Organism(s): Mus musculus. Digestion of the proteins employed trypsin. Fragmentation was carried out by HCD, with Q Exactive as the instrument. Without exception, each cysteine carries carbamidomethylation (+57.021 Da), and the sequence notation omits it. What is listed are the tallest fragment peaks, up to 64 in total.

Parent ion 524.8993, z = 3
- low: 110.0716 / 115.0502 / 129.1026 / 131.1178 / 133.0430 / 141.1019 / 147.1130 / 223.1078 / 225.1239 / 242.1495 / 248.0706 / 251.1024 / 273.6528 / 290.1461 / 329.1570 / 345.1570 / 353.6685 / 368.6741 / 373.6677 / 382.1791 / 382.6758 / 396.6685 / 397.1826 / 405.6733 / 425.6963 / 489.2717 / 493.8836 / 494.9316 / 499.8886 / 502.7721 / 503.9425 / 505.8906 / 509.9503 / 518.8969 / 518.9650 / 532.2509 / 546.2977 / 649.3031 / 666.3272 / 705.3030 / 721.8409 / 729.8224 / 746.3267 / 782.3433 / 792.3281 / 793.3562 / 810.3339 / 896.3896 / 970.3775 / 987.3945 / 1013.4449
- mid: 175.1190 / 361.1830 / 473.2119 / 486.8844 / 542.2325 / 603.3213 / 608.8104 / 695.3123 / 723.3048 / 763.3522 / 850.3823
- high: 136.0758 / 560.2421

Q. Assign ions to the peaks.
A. [(175.1190, "y1"), (290.1461, "y2"), (361.1830, "y3"), (603.3213, "y4"), (763.3522, "y5"), (382.1791, "y5²⁺"), (850.3823, "y6"), (425.6963, "y6²⁺"), (1013.4449, "y7"), (329.1570, "b3"), (473.2119, "b5"), (560.2421, "b6"), (723.3048, "b7"), (810.3339, "b8"), (405.6733, "b8²⁺"), (970.3775, "b9"), (746.3267, "y5-NH3"), (373.6677, "y5-NH3²⁺"), (542.2325, "b6-H2O"), (792.3281, "b8-H2O"), (396.6685, "b8-H2O²⁺"), (532.2509, "a6"), (695.3123, "a7"), (782.3433, "a8"), (518.8969, "parent-H2O³⁺"), (223.1078, "int. SY-CO"), (248.0706, "int. SC"), (251.1024, "int. SY"), (133.0430, "Imm-C(cam)"), (136.0758, "Imm-Y")]

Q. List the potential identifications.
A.
1. RGDSGSYSCK(+114.04)ADR - 0.99

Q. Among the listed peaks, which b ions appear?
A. b3, b5, b6, b7, b8 and b9.

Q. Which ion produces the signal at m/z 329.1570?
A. m/z 329.1570 is due to b3, that is, the first 3 residues (RGD), charge 1+.

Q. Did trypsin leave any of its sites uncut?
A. Yes, 1; the enzyme did not cut after R1.

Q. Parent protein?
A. Fc receptor-like S, scavenger receptor (Fcrl2, Q91YK7), residues 74 to 86.